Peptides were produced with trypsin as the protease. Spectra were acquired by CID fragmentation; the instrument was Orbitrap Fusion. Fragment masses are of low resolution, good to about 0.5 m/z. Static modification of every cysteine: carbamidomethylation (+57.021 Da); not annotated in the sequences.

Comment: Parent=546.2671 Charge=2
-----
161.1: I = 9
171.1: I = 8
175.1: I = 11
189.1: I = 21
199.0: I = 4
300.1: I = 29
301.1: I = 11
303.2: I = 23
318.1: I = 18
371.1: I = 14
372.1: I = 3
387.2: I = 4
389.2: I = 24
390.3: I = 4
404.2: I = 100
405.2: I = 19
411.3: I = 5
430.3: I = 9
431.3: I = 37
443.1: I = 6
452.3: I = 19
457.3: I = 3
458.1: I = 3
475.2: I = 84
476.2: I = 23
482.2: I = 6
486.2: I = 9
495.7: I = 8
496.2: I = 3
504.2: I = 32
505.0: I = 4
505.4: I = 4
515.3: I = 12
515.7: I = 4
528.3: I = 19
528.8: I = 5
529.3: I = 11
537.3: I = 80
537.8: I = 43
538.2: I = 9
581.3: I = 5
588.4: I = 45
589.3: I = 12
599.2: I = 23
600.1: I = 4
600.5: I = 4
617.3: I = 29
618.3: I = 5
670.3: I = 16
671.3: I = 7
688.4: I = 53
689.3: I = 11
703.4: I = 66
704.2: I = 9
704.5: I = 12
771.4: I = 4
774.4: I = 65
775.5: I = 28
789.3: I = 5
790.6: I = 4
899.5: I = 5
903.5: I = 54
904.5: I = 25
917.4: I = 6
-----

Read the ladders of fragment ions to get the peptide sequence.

The precursor is at m/z 546.2671, its charge is 2+, and its neutral mass is 1090.520 Da.

The y-ion series, read from the C-terminus, with a start of 19.018 (water plus a proton):
y1 175.1: +156.1 = R
y2 303.2: +128.1 = K/Q
y3 404.2: +101.0 = T
y4 475.2: +71.0 = A
y5 588.4: +113.2 = L/I
y6 703.4: +115.0 = D
y7 774.4: +71.0 = A
y8 903.5: +129.1 = E
Delta mass, final y ion to intact peptide (MH+): 188.0 = a gap, perhaps G + M, or S + T

Take a proton (1.007) as the start and read the b series from the N-terminus:
b2 189.1: +188.1 = a gap, perhaps G + M, or S + T
b3 318.1: +129.0 = E
b4 389.2: +71.1 = A
b5 504.2: +115.0 = D
b6 617.3: +113.1 = L/I
b7 688.4: +71.1 = A
b8 789.3: +100.9 = T
b9 917.4: +128.1 = K/Q
The whole peptide (MH+ - H2O) lies 156.1 above the last b ion, matching R

The steps fix [gap 188.1]EADLAT(K/Q)R, where a mass stands for residues that they leave open. I and L are not distinguished.

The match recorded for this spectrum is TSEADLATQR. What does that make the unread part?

The gap of 188.1 is TS, calculated 188.080.
The whole peptide comes to 1090.525 Da, against 1090.520 measured.

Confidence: secure, 99%
Matched peaks: {"161.1": "a2", "171.1": "b2-H2O", "175.1": "y1", "189.1": "b2", "300.1": "b3-H2O", "303.2": "y2", "318.1": "b3", "371.1": "b4-H2O", "387.2": "y3-NH3", "389.2": "b4", "390.3": "b4+i", "404.2": "y3", "405.2": "y3+i", "452.3": "y8^2", "457.3": "y4-H2O", "475.2": "y4", "476.2": "y4+i", "486.2": "b5-H2O", "504.2": "b5", "505.0": "b5+i", "537.3": "p-H2O^2", "588.4": "y5", "589.3": "y5+i", "599.2": "b6-H2O", "600.1": "b6-H2O+i", "617.3": "b6", "618.3": "b6+i", "670.3": "b7-H2O", "688.4": "b7", "689.3": "b7+i", "703.4": "y6", "704.2": "y6+i", "771.4": "b8-H2O", "774.4": "y7", "775.5": "y7+i", "789.3": "b8", "899.5": "b9-H2O", "903.5": "y8", "904.5": "y8+i", "917.4": "b9"}